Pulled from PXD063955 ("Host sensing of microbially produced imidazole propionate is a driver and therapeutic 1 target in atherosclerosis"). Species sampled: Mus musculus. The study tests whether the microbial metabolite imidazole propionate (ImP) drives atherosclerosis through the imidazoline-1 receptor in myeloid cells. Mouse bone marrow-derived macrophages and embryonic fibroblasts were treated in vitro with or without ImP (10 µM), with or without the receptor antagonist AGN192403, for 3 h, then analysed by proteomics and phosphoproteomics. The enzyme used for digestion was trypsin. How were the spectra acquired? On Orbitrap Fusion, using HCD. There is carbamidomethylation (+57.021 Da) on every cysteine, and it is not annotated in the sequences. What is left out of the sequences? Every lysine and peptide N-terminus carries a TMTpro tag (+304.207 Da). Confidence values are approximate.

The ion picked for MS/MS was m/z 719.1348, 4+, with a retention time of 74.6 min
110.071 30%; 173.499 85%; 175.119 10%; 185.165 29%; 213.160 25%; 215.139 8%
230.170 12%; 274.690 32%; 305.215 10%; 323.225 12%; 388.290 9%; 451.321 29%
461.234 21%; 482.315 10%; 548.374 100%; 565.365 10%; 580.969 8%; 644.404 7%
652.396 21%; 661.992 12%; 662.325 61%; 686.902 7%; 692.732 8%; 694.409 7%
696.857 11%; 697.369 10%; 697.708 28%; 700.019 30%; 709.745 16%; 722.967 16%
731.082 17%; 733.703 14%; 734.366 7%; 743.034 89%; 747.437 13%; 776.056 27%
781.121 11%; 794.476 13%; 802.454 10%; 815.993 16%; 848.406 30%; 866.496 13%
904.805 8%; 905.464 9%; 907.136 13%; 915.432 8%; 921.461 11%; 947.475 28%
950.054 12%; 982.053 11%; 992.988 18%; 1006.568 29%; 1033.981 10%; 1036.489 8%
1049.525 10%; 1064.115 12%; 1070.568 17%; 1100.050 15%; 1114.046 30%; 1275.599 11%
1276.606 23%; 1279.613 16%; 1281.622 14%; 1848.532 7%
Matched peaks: {"451.32": "y1", "548.37": "y2", "274.69": "y2 2+", "921.46": "b5", "461.23": "b5 2+", "580.97": "b9 3+", "992.99": "b11 2+", "662.33": "b11 3+", "1049.53": "b12 2+", "700.02": "b12 3+", "1114.05": "b13 2+", "743.03": "b13 3+", "776.06": "b14 3+", "305.22": "cleaved tag"}
Candidates, best first:
* RSEEDEEKEEDIEVPK | 90%
Theoretical neutral mass: 2872.5123 Da
Matched intensity: 38%
Bonds covered: 7 of 15
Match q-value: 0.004
Protein match: Endoribonuclease Dicer (Dicer1, Q8R418)
Protein positions: 1785-1800
Neutral mass: 2872.510 Da